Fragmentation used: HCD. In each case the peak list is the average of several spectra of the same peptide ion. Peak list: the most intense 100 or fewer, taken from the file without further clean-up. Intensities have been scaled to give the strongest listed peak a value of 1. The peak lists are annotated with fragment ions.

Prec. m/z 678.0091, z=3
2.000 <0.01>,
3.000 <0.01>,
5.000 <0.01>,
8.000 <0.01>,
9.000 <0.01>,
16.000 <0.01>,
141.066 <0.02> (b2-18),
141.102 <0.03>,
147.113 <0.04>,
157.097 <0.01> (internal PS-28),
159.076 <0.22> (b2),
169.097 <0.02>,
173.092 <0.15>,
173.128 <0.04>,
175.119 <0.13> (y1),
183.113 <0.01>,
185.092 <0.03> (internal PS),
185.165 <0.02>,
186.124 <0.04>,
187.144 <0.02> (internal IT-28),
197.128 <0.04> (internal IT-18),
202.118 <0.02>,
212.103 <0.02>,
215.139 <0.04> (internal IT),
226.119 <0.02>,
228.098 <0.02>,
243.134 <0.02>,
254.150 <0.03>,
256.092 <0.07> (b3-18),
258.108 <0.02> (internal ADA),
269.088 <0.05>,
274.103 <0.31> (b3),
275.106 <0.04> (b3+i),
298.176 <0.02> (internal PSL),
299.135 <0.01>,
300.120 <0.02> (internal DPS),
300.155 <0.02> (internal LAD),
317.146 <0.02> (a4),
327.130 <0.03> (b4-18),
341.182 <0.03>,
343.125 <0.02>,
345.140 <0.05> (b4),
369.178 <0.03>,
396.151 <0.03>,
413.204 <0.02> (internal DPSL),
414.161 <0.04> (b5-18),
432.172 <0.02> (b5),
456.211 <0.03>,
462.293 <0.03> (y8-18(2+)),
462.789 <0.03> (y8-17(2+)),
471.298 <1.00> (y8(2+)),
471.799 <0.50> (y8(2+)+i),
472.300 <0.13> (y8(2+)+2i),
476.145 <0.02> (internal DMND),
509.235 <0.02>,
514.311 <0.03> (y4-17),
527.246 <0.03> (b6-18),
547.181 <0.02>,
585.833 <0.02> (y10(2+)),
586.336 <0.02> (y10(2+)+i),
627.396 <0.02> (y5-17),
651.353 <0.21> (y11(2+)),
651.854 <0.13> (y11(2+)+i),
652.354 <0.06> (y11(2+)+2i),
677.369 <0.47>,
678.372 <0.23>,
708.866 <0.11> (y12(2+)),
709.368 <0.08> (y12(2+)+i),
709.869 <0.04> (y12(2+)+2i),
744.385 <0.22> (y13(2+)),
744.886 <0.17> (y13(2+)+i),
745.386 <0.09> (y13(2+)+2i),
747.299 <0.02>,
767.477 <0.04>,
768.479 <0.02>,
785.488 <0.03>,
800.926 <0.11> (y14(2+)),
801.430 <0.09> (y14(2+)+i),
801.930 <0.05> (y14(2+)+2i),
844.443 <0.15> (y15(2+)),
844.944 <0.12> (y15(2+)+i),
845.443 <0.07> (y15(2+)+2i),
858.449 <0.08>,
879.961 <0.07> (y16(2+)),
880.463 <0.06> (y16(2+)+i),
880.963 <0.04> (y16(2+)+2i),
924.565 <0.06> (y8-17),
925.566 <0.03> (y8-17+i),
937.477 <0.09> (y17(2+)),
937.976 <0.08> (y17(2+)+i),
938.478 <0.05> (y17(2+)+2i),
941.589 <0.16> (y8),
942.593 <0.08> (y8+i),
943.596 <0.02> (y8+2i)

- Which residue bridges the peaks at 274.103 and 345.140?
  With a residue mass of 71.037, alanine (A) matches the gap of 71.037.

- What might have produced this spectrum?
  SADASLADMNDPSLITVRR
Est. probability: 99%
Not ruled out: none in contention

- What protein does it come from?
  Protein HemX (hemX, P09127), residues 164 to 182.

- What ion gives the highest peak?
  What appears at m/z 471.298 is y8(2+), namely the last 8 residues (PSLITVRR), charge 2+.

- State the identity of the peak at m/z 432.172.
  The signal at m/z 432.172 corresponds to b5, namely the first 5 residues (SADAS), charge 1+.

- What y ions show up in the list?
  y1, y8, y10, y11, y12, y13, y14, y15, y16 and y17.